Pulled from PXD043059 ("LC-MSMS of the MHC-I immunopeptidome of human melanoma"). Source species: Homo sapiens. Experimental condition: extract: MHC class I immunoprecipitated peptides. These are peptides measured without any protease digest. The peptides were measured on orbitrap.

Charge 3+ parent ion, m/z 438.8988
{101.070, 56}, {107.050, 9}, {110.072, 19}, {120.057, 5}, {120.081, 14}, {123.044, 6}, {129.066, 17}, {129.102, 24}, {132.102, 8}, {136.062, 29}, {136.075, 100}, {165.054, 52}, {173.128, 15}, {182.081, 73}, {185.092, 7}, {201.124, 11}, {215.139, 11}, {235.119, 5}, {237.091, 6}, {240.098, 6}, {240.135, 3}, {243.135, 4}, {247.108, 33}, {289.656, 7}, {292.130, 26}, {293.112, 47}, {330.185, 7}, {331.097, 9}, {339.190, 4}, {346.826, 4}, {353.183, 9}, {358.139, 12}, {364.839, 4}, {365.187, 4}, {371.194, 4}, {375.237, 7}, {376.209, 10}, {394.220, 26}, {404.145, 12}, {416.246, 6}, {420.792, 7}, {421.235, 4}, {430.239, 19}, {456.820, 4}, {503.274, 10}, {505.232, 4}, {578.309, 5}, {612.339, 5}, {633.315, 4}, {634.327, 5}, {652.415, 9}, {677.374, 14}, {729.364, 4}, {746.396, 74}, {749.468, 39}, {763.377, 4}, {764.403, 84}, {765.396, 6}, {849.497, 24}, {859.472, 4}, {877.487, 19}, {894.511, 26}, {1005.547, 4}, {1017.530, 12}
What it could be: {"KQHPSVSLQQY": 0.99}
Formula: C58H91N17O18; Mass error: +1.3 ppm; Bond coverage: 7 of 10; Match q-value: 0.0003; Protein: tRNA (32-2'-O)-methyltransferase regulator THADA (THADA, Q6YHU6); Protein positions: 718-728; Observed mass: 1313.675 Da; Order not fixed by the main ion series: K1-H3, P4-S5
Peak annotations:
mz,ion
101.070,immonium Q
110.072,immonium H
120.081,b2-H2O++
136.075,immonium Y
173.128,int. SL-CO
182.081,y1+
185.092,int. PS
201.124,int. SL
235.119,int. HP
240.135,b2-NH3+
289.656,b5++
292.130,y2-H2O+
293.112,y2-NH3+
330.185,b6-H2O++
339.190,b6++
371.194,int. PSVS
376.209,b3-H2O+
394.220,b3+
430.239,b8-H2O++
503.274,b9++
578.309,b5+
612.339,int. PSVSLQ
677.374,b6+
746.396,b7-H2O+
764.403,b7+
849.497,a8+
859.472,b8-H2O+
877.487,b8+
1005.547,b9+